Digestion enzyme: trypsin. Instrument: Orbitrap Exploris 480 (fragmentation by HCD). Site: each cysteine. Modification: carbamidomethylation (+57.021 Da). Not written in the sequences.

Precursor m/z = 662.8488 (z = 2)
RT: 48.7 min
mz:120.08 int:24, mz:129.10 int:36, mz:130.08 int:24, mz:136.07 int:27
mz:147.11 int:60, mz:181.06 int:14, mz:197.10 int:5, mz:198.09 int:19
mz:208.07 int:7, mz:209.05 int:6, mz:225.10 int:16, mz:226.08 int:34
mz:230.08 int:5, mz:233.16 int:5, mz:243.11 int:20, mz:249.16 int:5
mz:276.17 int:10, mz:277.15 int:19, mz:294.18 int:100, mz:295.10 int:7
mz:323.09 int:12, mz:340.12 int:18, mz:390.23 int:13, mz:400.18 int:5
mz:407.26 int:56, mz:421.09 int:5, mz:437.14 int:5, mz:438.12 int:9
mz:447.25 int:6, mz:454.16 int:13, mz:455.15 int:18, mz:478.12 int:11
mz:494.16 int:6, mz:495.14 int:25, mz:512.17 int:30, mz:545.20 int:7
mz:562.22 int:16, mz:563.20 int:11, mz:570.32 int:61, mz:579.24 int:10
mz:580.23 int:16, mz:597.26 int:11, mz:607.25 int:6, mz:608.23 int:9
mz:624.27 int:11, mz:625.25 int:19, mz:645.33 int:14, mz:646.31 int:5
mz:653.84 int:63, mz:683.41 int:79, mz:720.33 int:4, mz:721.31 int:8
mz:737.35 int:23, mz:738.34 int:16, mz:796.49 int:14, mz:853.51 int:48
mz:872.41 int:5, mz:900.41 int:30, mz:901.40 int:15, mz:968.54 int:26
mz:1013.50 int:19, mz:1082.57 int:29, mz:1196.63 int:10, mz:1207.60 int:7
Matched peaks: 147.11 is y1 +K, 294.18 is y2 +F, 407.26 is y3 +L, 570.32 is y4 +Y, 683.41 is y5 +L, 796.49 is y6 +I, 853.51 is y7 +G, 968.54 is y8 +D, 1082.57 is y9 +N, 1196.63 is y10 +N, 243.11 is b2 +QN, 129.10 is y1-18, 130.08 is y1-17, 276.17 is y2-18, 277.15 is y2-17, 390.23 is y3-17, 225.10 is b2-18, 226.08 is b2-17, 340.12 is b3-17, 454.16 is b4-18, 455.15 is b4-17, 512.17 is b5-17, 624.27 is b6-18, 625.25 is b6-17, 737.35 is b7-18, 738.34 is b7-17, 900.41 is b8-18, 901.40 is b8-17, 1013.50 is b9-18, 653.84 is prec-18(2+), 230.08 is int(ND), 400.18 is int(NDGI), 447.25 is int(GILY), 120.08 is imm F, 136.07 is imm Y
Candidate sequences:
1. QNNDGILYLFK (prob. 99%)
Measured neutral mass: 1323.683 Da | Order not fixed by the main ion series: none